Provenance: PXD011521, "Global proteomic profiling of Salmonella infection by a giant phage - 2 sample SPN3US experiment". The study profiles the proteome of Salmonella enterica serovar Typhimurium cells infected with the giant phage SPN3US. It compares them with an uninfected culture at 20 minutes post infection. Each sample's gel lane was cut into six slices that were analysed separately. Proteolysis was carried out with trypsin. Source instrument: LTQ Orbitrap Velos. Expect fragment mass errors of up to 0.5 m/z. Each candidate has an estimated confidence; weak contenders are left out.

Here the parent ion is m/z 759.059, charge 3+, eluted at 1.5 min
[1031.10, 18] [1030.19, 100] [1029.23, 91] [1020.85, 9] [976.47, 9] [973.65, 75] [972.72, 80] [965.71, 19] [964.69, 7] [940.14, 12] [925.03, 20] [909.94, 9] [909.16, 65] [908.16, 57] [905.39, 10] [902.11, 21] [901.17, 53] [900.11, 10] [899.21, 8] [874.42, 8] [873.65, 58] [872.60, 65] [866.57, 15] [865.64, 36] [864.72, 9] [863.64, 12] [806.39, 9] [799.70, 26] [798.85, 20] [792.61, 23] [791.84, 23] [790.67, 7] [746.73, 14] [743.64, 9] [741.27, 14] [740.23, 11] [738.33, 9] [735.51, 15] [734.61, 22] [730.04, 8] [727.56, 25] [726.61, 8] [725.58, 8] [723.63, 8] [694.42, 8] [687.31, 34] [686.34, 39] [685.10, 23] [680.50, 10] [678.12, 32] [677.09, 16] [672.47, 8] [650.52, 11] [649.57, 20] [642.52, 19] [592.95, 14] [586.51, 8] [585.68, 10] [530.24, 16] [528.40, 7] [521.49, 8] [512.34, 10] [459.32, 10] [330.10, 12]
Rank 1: unidentified
Precursor neutral mass: 2274.155 Da